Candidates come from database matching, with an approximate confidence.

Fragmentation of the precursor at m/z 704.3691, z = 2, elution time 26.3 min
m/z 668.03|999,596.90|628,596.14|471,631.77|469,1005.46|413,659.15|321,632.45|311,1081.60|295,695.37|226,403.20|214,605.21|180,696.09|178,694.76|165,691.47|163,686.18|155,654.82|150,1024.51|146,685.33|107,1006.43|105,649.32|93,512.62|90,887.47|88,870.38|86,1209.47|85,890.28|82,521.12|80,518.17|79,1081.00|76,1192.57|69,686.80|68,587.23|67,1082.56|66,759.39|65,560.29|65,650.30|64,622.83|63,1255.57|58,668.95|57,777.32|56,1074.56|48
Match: VVQGHQQLDSYK[Label:13C(6)]
Estimated confidence: almost certain, 99%
Modified residues: a heavy SILAC label on K12; Elemental formula: C55[13C]6H96N18O20; Precursor mass error: -0.9 ppm; Matched intensity: 36%; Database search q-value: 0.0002; Protein match: Ubiquitin-like modifier-activating enzyme 1 (Uba1, Q02053); Location: 912-923; Taxon: Mus musculus
Peak identities: 403.20: y(3)+ +SYK[Label:13C(6)], 518.17: y(4)+ +D, 887.47: y(7)+ +QQL, 1024.51: y(8)+ +H, 512.62: y(8)++, 1081.60: y(9)+ +G, 1209.47: y(10)+ +Q, 605.21: y(10)++, 654.82: y(11)++ +V, 521.12: b(5)+, 649.32: b(6)+ +Q, 777.32: b(7)+ +Q, 1005.46: b(9)+ +LD, 1255.57: b(11)+ +SY, 870.38: y(7)-NH3+, 1192.57: y(10)-NH3+, 1074.56: b(10)-H2O+, 695.37: precursor-H2O++, 1006.43: b(9)+ M+1, 1082.56: y(9)+ M+1

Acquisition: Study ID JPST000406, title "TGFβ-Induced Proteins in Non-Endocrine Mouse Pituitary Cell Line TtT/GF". Origin (species): Mus musculus. The study asks which proteins are induced by TGFβ in the mouse pituitary cell line TtT/GF, which has folliculostellate and pericyte-like properties. SILAC was used: vehicle-treated cells in light medium were mixed with heavy-labelled cells treated with TGFβ or with the TGFβ receptor I inhibitor SB431542, in three experiments, with fractionated samples measured twice. Digestion: trypsin. Instrument used: LTQ Orbitrap. Fragments were measured at unit resolution, so match them within 0.5 m/z.